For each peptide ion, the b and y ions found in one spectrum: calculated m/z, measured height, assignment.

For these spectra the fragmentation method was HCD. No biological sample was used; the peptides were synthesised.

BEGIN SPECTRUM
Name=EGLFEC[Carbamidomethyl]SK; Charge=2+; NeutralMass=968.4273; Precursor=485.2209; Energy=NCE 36
Peak m/z;Int.;annotation
394.175;1.00;y3
670.286;0.87;y5
523.218;0.78;y4
234.145;0.51;y2
187.071;0.26;b2
147.113;0.21;y1
783.371;0.06;y6
335.647;0.06;y5^2
840.392;0.06;y7
300.155;0.03;b3
447.224;0.01;b4
END SPECTRUM

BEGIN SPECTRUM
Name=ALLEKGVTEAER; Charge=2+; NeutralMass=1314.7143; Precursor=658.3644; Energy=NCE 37
Peak m/z;Int.;annotation
761.379;1.00;y7
185.128;0.49;b2
889.474;0.47;y8
1018.516;0.35;y9
605.289;0.23;y5
445.241;0.19;y8^2
175.119;0.18;y1
1131.600;0.16;y10
298.213;0.16;b3
375.199;0.13;y3
704.357;0.13;y6
566.304;0.07;y10^2
504.241;0.05;y4
622.846;0.04;y11^2
509.762;0.03;y9^2
612.372;0.03;b6
427.255;0.02;b4
304.162;0.02;y2
356.224;0.02;b7^2
711.440;0.01;b7
1244.684;0.01;y11
END SPECTRUM

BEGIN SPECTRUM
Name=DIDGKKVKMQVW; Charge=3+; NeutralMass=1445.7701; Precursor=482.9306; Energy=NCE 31
Peak m/z;Int.;annotation
205.097;1.00;y1
621.847;0.75;b11^2
609.837;0.61;y10^2
572.313;0.38;b10^2
229.118;0.31;b2
508.284;0.27;b9^2
304.166;0.16;y2
552.323;0.14;y9^2
1015.560;0.11;b9
344.145;0.09;b3
756.425;0.07;b7
691.360;0.06;y5
790.428;0.05;y6
657.357;0.05;b6
918.523;0.05;y7
666.379;0.03;y11^2
884.520;0.03;b8
442.764;0.03;b8^2
401.167;0.02;b4
459.765;0.02;y7^2
523.813;0.01;y8^2
END SPECTRUM

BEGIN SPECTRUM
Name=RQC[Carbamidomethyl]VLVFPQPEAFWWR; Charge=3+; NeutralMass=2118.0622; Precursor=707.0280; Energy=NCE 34
Peak m/z;Int.;annotation
991.478;1.00;y7
903.487;0.58;b7
756.419;0.54;b6
657.350;0.27;b5
1216.590;0.21;y9
765.383;0.21;y5
175.119;0.17;y1
544.266;0.11;b4
894.426;0.08;y6
496.243;0.08;y7^2
1128.598;0.07;b9
329.179;0.07;b5^2
694.346;0.06;y4
547.278;0.06;y3
445.198;0.05;b3
1119.537;0.05;y8
272.637;0.03;b4^2
361.198;0.03;y2
1363.658;0.03;y10
378.713;0.02;b6^2
682.333;0.02;y10^2
END SPECTRUM

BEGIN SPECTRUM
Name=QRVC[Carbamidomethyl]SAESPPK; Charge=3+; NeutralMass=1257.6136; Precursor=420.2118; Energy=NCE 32
Peak m/z;Int.;annotation
341.218;1.00;y3
244.166;0.46;y2
428.250;0.39;y4
631.298;0.17;b5
557.293;0.17;y5
384.235;0.16;b3
628.330;0.12;y6
702.335;0.12;b6
285.167;0.11;b2
147.113;0.10;y1
544.266;0.09;b4
715.362;0.09;y7
171.113;0.04;y3^2
272.637;0.04;b4^2
831.378;0.03;b7
316.153;0.03;b5^2
565.785;0.03;y10^2
214.629;0.02;y4^2
875.393;0.02;y8
918.410;0.01;b8
556.761;0.01;b10^2
192.621;0.01;b3^2
END SPECTRUM

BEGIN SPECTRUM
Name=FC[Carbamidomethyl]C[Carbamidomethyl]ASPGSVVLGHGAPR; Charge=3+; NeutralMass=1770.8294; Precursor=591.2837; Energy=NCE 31
Peak m/z;Int.;annotation
573.823;1.00;y12^2
594.311;0.49;y6
617.339;0.42;y13^2
308.106;0.38;b2
707.395;0.37;y7
806.463;0.28;y8
732.872;0.26;y15^2
537.289;0.20;y5
1146.638;0.19;y12
400.230;0.19;y4
652.857;0.15;y14^2
468.137;0.11;b3
272.172;0.10;y2
905.532;0.07;y9
1049.585;0.07;y11
354.201;0.06;y7^2
525.296;0.05;y11^2
403.735;0.05;y8^2
269.148;0.05;y5^2
992.564;0.04;y10
297.659;0.04;y6^2
1233.670;0.04;y13
496.785;0.04;y10^2
175.119;0.04;y1
343.209;0.03;y3
626.206;0.03;b5
453.269;0.02;y9^2
539.174;0.02;b4
812.888;0.02;y16^2
966.381;0.02;b9
867.312;0.02;b8
780.280;0.01;b7
172.108;0.01;y3^2
END SPECTRUM